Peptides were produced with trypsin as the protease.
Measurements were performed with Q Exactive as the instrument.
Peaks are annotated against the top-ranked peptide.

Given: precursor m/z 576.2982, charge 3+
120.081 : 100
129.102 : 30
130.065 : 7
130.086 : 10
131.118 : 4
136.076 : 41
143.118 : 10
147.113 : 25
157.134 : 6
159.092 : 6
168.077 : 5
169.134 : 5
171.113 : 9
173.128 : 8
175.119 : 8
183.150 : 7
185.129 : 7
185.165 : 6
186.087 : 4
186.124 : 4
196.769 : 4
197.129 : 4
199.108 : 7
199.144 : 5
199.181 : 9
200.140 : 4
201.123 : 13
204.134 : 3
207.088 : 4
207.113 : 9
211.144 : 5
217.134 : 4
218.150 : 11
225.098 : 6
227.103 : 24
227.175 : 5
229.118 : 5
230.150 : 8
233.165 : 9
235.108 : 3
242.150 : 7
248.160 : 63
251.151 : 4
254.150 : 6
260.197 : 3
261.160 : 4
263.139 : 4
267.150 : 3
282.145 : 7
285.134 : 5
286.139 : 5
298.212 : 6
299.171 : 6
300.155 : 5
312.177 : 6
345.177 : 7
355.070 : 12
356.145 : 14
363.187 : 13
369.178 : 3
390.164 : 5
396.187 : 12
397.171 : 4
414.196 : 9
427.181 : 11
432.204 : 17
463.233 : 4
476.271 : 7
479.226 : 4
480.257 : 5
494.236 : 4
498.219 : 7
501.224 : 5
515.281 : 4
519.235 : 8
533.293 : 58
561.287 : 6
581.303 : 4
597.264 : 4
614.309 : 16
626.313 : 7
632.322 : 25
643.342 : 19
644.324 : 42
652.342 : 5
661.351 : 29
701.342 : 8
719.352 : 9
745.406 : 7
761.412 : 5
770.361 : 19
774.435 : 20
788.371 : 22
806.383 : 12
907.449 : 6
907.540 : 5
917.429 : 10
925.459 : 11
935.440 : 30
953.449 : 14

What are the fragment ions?
147.113 is y1+, 248.160 is y2+, 363.187 is y3+, 476.271 is y4+, 533.293 is y5+, 267.150 is y5++, 661.351 is y6+, 774.435 is y7+, 432.204 is b3+, 519.235 is b4+, 632.322 is b5+, 719.352 is b6+, 806.383 is b7+, 953.449 is b8+, 626.313 is b11++, 129.102 is y1-H2O+, 130.086 is y1-NH3+, 230.150 is y2-H2O+, 345.177 is y3-H2O+, 515.281 is y5-H2O+, 643.342 is y6-H2O+, 644.324 is y6-NH3+, 414.196 is b3-H2O+, 501.224 is b4-H2O+, 614.309 is b5-H2O+, 701.342 is b6-H2O+, 788.371 is b7-H2O+, 935.440 is b8-H2O+, 925.459 is a8+, 143.118 is internal-GL-CO, 171.113 is internal-GL, 173.128 is internal-SL-CO, 186.087 is internal-QG, 201.123 is internal-SL, 207.088 is internal-HS-H2O, 207.113 is internal-SF-CO, 225.098 is internal-HS, 229.118 is internal-LD, 233.165 is internal-FI-CO, 235.108 is internal-SF, 242.150 is internal-IQ, 261.160 is internal-FI, 285.134 is internal-FH, 286.139 is internal-GLD, 299.171 is internal-IQG, 120.081 is imm(F)

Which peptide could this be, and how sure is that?
#1 FFHSLSSFIQGLDTK | 0.99

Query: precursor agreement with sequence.
That is an error of +0.1 ppm, since the calculated m/z is 576.2982.

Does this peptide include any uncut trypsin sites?
The peptide contains none.

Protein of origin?
P-type phospholipid transporter (LOC127354138, A0A8C4HAU3), residues 1592 to 1606.

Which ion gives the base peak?
It is imm(F) at m/z 120.081: the immonium ion of phenylalanine.